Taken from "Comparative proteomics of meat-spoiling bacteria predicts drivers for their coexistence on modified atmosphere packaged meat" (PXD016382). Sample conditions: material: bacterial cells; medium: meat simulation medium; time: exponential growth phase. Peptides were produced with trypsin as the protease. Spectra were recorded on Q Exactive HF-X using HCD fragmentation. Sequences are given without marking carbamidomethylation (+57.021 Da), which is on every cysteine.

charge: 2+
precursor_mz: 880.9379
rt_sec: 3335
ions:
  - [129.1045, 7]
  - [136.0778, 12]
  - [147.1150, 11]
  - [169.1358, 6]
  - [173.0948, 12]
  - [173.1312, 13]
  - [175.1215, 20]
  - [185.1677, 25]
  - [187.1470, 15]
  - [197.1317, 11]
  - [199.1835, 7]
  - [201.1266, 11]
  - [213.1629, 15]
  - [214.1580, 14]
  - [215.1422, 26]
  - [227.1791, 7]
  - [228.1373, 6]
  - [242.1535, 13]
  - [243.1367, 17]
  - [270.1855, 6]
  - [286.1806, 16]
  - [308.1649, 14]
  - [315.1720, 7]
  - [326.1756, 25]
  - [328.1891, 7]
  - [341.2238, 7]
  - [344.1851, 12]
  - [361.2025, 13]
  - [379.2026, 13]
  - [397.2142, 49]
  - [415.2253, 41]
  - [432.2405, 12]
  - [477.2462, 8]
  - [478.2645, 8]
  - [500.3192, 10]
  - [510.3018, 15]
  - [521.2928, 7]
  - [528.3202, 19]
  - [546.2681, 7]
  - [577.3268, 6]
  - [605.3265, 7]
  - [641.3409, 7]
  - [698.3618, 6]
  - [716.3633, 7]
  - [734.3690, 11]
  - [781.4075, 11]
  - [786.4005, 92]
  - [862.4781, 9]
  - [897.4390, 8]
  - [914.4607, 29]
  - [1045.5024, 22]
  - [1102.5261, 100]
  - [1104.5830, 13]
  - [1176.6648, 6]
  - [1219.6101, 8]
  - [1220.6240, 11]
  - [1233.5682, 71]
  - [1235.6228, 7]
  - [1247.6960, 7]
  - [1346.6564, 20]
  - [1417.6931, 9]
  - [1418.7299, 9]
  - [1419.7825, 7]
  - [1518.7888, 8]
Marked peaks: 175.12: y1+ +R, 361.20: y2+ +W, 432.24: y3+ +A, 786.40: y6+ +PQE, 914.46: y7+ +Q, 1045.50: y8+ +M, 1102.53: y9+ +G, 1233.57: y10+ +M, 1346.66: y11+ +L, 1417.69: y12+ +A, 243.14: b2+ +EI, 344.19: b3+ +T, 415.23: b4+ +A, 897.44: y7-NH3+, 326.18: b3-H2O+, 397.21: b4-H2O+, 510.30: b5-H2O+, 641.34: b6-H2O+, 698.36: b7-H2O+, 215.14: a2+, 173.09: TA internal, 286.18: ITA internal
Leading candidate: EITALMGMQPQEAWR (firm)
PTMs: none
Elemental formula: C76H121N21O23S2
Calculated mass: 1759.8386 Da
Precursor error: +12.9 ppm
Intensity explained: 60%
Bond coverage: 11 of 14